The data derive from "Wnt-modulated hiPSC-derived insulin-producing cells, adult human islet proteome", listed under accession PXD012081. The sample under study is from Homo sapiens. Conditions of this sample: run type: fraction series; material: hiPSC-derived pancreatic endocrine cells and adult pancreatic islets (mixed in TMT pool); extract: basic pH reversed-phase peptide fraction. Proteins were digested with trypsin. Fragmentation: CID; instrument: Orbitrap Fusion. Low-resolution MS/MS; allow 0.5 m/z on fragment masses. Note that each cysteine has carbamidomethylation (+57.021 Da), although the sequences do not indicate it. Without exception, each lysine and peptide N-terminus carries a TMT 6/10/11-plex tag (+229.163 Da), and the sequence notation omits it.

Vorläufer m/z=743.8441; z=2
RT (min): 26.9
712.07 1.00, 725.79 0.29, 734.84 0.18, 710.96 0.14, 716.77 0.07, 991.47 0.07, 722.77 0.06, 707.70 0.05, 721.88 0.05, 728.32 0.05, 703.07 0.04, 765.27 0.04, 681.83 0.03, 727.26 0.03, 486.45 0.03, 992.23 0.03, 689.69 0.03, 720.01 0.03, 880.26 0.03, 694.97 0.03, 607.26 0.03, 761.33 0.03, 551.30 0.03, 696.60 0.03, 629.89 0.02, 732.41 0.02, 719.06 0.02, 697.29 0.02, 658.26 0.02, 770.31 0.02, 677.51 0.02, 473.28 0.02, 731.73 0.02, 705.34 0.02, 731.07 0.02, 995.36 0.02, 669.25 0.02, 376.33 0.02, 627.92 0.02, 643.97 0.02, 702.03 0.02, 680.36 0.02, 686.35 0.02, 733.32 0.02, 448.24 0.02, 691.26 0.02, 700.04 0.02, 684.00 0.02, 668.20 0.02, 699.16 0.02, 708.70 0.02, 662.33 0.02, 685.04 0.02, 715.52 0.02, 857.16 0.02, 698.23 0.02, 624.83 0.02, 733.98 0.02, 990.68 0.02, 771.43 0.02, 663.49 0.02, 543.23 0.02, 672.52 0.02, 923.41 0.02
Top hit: M[+15.9949]DDDEEMK - 90%
Modifications: oxidation on M1
Precursor error: +0.2 ppm
Bonds covered: 4 of 7
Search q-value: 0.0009
Precursor neutral mass: 1485.674 Da
Residues the ladder does not order: M1-D2, E5-M7
Marked peaks:
- 376.33: y1
- 607.26: b3
- 734.84: precursor-H2O²⁺
- 765.27: y4
- 880.26: y5
- 995.36: y6